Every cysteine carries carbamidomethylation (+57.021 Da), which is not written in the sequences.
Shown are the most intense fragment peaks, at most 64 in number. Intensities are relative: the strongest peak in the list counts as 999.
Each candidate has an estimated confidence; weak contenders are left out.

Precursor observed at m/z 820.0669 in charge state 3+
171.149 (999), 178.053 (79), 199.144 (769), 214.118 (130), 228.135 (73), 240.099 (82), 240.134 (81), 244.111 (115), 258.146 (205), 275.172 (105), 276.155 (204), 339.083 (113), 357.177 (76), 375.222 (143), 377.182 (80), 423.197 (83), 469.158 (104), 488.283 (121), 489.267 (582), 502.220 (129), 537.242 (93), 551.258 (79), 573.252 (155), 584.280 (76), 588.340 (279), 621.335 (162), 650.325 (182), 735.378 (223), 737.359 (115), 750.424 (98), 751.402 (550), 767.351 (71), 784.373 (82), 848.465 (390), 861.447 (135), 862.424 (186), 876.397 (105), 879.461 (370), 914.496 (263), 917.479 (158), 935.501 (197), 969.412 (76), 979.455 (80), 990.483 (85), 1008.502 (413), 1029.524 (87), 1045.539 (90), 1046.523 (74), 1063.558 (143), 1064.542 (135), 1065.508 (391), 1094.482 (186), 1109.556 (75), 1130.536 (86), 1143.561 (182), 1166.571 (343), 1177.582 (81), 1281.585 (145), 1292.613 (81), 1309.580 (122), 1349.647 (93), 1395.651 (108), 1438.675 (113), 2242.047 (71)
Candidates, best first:
- VVVGEHNLSQNDGTEQYVNVQ[+0.9840]K (prob. 90%)
- VVVGEHNLSQNDGTEQYVN[+0.9840]VQK (prob. 5%)
These differ only in where the modification sits.
Intensity explained: 67%; Neutral mass: 2457.179 Da; Order not shown by the fragments: V3-H6, Q21-K22
Fragment annotation for the first candidate: 171.149 = a2, 199.144 = b2, 214.118 = internal VN, 228.135 = internal NL, 258.146 = y2-H2O, 276.155 = y2, 375.222 = y3, 377.182 = internal YVN, 423.197 = internal VGEH, 489.267 = y4, 588.340 = y5, 621.335 = b6, 735.378 = b7, 751.402 = y6, 848.465 = b8, 862.424 = y15++, 879.461 = y7, 917.479 = b9-H2O, 935.501 = b9, 979.455 = y17-NH3++, 990.483 = y8-H2O, 1008.502 = y8, 1045.539 = b10-H2O, 1046.523 = b10-NH3, 1063.558 = b10, 1109.556 = y9, 1130.536 = y20++, 1166.571 = y10, 1177.582 = b11, 1281.585 = y11, 1292.613 = b12, 1349.647 = b13, 1395.651 = y12, 2242.047 = y20-H2O

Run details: The sample originates from Mus musculus. The study asks how deficiency of insulin-degrading enzyme (IDE) affects protein homeostasis and the unfolded protein response in pancreatic beta cells. Islets from three IDE knockout and three wild-type non-obese diabetic (NOD) mice were compared by label-free proteomics, each sample injected three times. Sample details: strain: NOD; material: pancreatic islets. The peptides come from proteins digested with trypsin. The data come from timsTOF. The peak lists were processed by MaxQuant, which moves fragments of known charge to their 1+ m/z.